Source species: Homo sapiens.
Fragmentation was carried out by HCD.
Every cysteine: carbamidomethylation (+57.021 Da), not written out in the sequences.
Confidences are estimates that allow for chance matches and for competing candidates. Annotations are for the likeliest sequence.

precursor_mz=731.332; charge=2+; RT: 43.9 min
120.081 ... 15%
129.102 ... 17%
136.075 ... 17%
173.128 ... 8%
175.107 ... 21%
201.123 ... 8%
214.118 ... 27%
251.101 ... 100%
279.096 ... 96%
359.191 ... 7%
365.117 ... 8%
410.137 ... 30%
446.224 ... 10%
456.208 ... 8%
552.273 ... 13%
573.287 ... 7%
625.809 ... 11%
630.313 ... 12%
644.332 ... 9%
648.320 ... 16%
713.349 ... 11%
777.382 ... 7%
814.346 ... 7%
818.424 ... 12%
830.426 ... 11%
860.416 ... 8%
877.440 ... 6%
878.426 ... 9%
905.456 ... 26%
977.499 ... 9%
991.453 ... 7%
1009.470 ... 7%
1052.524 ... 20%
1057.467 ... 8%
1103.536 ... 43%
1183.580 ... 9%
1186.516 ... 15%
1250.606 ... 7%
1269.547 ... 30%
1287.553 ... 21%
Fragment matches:
  175.107 y2 +VG
  648.320 y6
  818.424 y8 +GL
  905.456 y9 +S
  1052.524 y10 +F
  279.096 b2 +DY
  410.137 b3 +M
  814.346 b7
  1057.467 b9 +KD
  1186.516 b10 +E
  1287.553 b11 +T
  630.313 y6-18
  1269.547 b11-18
  251.101 a2
  173.128 int(TV-28)
  201.123 int(TV)
  120.081 Imm-F
  136.075 Imm-Y
Candidates, best first:
1) DYMFSGLKDETVG | secure
Modified residues: none
Theoretical neutral mass: 1460.6493 Da
Bond coverage: 8 of 12
Species: Homo sapiens